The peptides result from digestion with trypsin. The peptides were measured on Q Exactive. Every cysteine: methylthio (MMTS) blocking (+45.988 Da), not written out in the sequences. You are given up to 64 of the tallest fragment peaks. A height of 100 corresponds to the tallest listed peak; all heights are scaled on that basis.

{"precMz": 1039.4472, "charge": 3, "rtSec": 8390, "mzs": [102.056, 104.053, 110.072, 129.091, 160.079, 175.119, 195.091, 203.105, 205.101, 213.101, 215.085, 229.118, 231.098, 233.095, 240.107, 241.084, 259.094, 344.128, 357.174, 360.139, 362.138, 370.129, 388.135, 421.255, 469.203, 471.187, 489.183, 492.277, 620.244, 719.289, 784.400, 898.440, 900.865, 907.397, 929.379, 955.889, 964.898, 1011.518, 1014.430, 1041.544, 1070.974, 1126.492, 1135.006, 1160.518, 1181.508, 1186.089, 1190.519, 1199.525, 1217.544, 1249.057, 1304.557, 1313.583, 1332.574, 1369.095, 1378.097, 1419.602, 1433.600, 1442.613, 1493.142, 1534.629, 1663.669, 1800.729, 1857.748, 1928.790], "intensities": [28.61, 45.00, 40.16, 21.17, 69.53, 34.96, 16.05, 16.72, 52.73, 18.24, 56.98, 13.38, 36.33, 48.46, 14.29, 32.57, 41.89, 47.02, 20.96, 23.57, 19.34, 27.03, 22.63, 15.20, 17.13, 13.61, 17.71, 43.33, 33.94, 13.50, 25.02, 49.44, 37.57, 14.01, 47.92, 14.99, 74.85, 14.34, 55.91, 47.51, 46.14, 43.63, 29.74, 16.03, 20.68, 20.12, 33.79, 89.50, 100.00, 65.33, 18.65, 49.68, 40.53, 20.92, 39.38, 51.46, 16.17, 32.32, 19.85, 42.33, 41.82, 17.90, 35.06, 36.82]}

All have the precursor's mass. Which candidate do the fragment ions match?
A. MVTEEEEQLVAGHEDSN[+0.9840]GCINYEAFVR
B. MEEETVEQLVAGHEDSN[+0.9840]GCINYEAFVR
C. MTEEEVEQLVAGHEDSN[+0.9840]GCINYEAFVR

C = MTEEEVEQLVAGHEDSN[+0.9840]GCINYEAFVR. Matched b and y ions stand at 23 for A, 24 for B and 29 for C.

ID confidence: high
Interpreted peaks: 102.056 imm E, 104.053 imm M, 110.072 imm H, 175.119 y1, 205.101 a2, 215.085 b2-H2O, 229.118 int EV, 231.098 int TE, 233.095 b2, 259.094 int EE, 344.128 b3-H2O, 357.174 int VEQ, 360.139 int TEE, 362.138 b3, 388.135 int EEE, 421.255 y3, 489.183 int TEEE, 719.289 b6, 784.400 y6, 898.440 y7, 900.865 y15²⁺, 929.379 y16²⁺, 955.889 y17-H2O²⁺, 964.898 y17²⁺, 1011.518 y8, 1014.430 y18²⁺, 1070.974 y19²⁺, 1126.492 y20-NH3²⁺, 1135.006 y20²⁺, 1160.518 y9, 1190.519 y21-H2O²⁺, 1199.525 y21²⁺, 1217.544 y10, 1249.057 y22²⁺, 1313.583 y23²⁺, 1332.574 y11, 1369.095 y24-H2O²⁺, 1378.097 y24²⁺, 1419.602 y12, 1442.613 y25²⁺, 1493.142 y26²⁺, 1534.629 y13, 1663.669 y14, 1800.729 y15, 1857.748 y16, 1928.790 y17